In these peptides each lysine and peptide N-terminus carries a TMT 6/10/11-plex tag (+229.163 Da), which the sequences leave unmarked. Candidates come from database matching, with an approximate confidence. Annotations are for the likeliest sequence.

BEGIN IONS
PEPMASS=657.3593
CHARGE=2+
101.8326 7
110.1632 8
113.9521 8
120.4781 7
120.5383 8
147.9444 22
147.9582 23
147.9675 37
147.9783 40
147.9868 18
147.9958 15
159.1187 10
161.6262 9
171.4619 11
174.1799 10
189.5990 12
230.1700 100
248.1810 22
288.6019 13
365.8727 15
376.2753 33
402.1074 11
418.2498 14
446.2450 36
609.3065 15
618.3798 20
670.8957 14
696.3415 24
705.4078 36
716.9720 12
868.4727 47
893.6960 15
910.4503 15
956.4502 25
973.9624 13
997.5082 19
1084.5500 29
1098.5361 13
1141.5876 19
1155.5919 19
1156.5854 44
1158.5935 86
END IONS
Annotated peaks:
- cleaved tag, 230.17
- y6, 868.47
- b2, 446.25
- y5, 705.41
- y1, 376.28
- b4, 696.34
- y4, 618.38
- y7, 997.51
- b3, 609.31
- a2, 418.25
What it could be:
1. SEYSGGQK 0.99
Elemental formula: C51[13C]8H94N12[15N]2O19; Calculated monoisotopic mass: 1312.7029 Da; Observed mass: 1312.704 Da; Order taken from the database: G5-Q7

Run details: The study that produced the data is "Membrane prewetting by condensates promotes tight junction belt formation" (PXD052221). Species sampled: Canis lupus familiaris. The sample: strain: MDCK-II. Proteins were proteolysed with trypsin. Which instrument? Orbitrap Fusion Lumos.